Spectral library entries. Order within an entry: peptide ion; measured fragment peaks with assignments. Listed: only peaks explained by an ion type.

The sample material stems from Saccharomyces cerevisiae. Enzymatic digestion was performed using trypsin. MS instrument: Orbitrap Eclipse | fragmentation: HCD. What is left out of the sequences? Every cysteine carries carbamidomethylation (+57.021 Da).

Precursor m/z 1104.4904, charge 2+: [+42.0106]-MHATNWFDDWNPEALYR
175.120 32 y1
311.118 100 b2
382.156 38 b3
483.203 24 b4
522.305 25 y4
748.398 37 y6
1048.518 38 y8
1163.545 24 y9
1278.567 24 y10
1425.643 24 y11
1426.652 30 y11 isotope
1611.739 34 y12
1725.763 33 y13
1826.823 27 y14
1897.858 27 y15
Posterior probability: 0.99

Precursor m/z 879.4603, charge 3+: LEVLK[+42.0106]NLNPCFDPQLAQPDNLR
175.119 18 y1
226.119 32 int PQ
228.135 12 int NL
230.096 10 int PC-CO
243.135 20 b2
258.091 16 int PC
284.198 20 int LK[+42.0106]
285.157 11 int K[+42.0106]N
339.203 14 int PQL
342.203 17 b3
362.691 7 y6-H2O(2+)
398.241 20 int LK[+42.0106]N
402.247 22 y3
423.134 10 int CFD
511.325 14 int LK[+42.0106]NL
520.187 55 int PCFD
576.312 25 y10(2+)
614.327 100 y5
625.391 11 b5
722.414 9 b6-NH3
725.360 8 y6-NH3
739.441 16 b6
742.385 40 y6
745.303 7 int PCFDPQ
813.422 76 y7
835.904 8 y14(2+)
852.522 21 b7
926.507 54 y8
949.535 12 b8-NH3
966.561 18 b8
1054.565 11 y9
1134.587 8 y10-NH3
1151.618 94 y10
1266.649 16 y11
1413.718 9 y12
1485.745 7 b12
Posterior probability: 0.99